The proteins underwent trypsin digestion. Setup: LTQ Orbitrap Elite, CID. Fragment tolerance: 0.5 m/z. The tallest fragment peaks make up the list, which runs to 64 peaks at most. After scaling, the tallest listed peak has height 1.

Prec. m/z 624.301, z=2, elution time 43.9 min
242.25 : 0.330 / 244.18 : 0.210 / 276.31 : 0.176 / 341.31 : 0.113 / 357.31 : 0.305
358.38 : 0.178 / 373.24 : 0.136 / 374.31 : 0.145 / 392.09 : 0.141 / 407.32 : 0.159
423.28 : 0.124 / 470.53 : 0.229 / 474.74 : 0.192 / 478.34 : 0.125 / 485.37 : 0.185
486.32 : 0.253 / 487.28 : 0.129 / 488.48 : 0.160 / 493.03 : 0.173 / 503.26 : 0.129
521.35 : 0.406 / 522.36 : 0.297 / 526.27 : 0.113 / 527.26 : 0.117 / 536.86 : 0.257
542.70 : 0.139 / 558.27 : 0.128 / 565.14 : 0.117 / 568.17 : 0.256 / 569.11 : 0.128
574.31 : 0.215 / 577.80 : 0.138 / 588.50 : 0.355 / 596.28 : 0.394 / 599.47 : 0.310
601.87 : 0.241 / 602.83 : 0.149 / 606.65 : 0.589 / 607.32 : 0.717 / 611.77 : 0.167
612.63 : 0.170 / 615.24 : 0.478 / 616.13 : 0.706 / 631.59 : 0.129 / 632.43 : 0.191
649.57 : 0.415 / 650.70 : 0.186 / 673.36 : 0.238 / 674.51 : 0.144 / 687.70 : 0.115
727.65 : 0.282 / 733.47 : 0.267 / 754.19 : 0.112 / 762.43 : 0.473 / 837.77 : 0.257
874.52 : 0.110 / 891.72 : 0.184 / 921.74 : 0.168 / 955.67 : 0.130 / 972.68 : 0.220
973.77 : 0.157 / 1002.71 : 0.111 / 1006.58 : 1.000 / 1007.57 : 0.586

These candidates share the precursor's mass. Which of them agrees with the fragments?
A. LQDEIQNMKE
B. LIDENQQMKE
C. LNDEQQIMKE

Choose A, LQDEIQNMKE. Matched b and y fragment ions: 15 for A, 4 for B and 4 for C.

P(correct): 0.99
Peak assignments: 242.25 = b2, 276.31 = y2, 357.31 = b3, 407.32 = y3, 486.32 = b4, 521.35 = y4, 599.47 = b5, 615.24 = precursor-H2O 2+, 632.43 = y5-NH3, 649.57 = y5, 650.70 = y5 isotope, 762.43 = y6, 874.52 = y7-NH3, 972.68 = b8, 973.77 = b8 isotope, 1006.58 = y8, 1007.57 = y8 isotope